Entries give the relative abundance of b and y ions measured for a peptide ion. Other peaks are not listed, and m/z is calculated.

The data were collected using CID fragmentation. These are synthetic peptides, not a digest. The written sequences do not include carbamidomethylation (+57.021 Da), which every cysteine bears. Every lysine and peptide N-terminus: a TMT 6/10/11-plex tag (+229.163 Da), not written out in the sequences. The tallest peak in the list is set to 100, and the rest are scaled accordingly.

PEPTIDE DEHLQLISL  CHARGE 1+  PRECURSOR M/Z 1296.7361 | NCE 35
474.240	4	b2
611.299	10	b3
724.383	18	b4
823.504	3	y7
852.441	37	b5
952.546	4	y8
965.525	66	b6
1078.609	100	b7
1165.641	17	b8

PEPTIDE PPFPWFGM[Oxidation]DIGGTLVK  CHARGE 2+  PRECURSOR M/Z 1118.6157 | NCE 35
376.276	33	y1
571.344	50	b3
803.519	33	y6
854.476	17	b5
916.603	100	y7
1001.545	33	b6
1320.628	50	b9
1665.887	17	y13
1860.956	17	b15

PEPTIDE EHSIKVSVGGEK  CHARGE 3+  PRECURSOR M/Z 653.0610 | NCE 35
248.639	3	b2++
359.213	26	b1
359.718	6	y5++
376.276	27	y1
452.769	1	y7++
496.272	16	b2
505.318	7	y2
527.326	78	b5++
562.340	33	y3
576.861	53	b6++
583.304	14	b3
619.361	91	y4
620.377	97	b7++
631.398	87	y8++
669.911	36	b8++
687.940	18	y9++
696.388	12	b4
698.422	29	b9++
718.430	31	y5
726.932	7	b10++
731.456	34	y10++
791.454	30	b11++
799.985	100	y11++
805.462	58	y6
904.530	23	y7
1053.646	2	b5
1152.714	2	b6
1261.788	2	y8

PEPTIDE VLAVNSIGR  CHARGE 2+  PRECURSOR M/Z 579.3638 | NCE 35
175.119	4	y1
232.140	2	y2
329.239	41	b1
345.224	4	y3
415.248	1	y8++
432.257	7	y4
442.323	29	b2
513.360	34	b3
546.299	11	y5
612.428	24	b4
645.368	19	y6
716.405	38	y7
726.471	20	b5
813.503	28	b6
829.489	100	y8
926.587	12	b7
983.609	21	b8

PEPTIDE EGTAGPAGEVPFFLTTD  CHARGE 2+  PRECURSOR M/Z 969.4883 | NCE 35
336.140	2	y3
449.224	3	y4
517.282	2	b3
588.319	6	b4
596.293	4	y5
645.341	3	b5
743.361	1	y6
813.430	6	b7
840.414	77	y7
870.452	3	b8
939.482	13	y8
999.494	13	b9
1068.525	1	y9
1098.563	100	b10
1125.546	3	y10
1293.636	2	y12
1342.684	8	b12
1350.658	3	y13
1421.695	1	y14
1489.752	8	b13
1602.837	8	b14

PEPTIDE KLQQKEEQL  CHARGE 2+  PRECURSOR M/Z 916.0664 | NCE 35
587.428	21	b1
657.447	55	b5++
700.512	13	b2
721.969	47	b6++
786.490	97	b7++
828.571	20	b3
850.519	100	b8++
875.504	11	y5
956.629	9	b4
1003.562	7	y6
1131.621	8	y7
1244.705	19	y8

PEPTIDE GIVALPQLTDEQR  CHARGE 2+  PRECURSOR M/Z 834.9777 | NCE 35
287.192	11	b1
303.178	15	y2
400.276	30	b2
432.220	23	y3
493.749	1	y8++
499.344	34	b3
547.247	7	y4
550.291	1	y9++
570.381	79	b4
585.809	3	y10++
635.344	3	y11++
648.295	9	y5
683.465	91	b5
691.886	3	y12++
761.379	12	y6
780.518	7	b6
889.437	4	y7
908.577	11	b7
986.490	100	y8
1021.661	8	b8
1099.574	22	y9
1122.708	4	b9
1170.611	32	y10
1237.735	21	b10
1269.680	22	y11
1366.778	11	b11
1382.764	4	y12
1494.837	7	b12

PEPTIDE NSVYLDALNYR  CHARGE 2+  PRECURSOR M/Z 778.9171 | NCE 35
338.182	3	y2
344.213	8	b1
431.245	11	b2
432.732	3	y7++
452.225	2	y3
514.264	3	y8++
530.314	15	b3
563.798	1	y9++
565.309	3	y4
607.314	17	y10++
636.346	100	y5
693.377	24	b4
751.373	13	y6
806.461	8	b5
864.457	7	y7
921.488	86	b6
992.525	9	b7
1027.521	16	y8
1105.609	6	b8
1126.589	6	y9
1213.621	8	y10
1219.652	6	b9
1382.715	10	b10

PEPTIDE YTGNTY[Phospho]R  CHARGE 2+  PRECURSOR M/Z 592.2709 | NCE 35
175.119	26	y1
317.123	2	y4++
345.634	4	y5++
393.234	60	b1
396.158	2	y6++
418.149	26	y2
494.281	62	b2
519.196	33	y3
551.303	75	b3
633.239	17	y4
665.346	46	b4
690.261	54	y5
766.393	50	b5
791.308	100	y6
1009.423	54	b6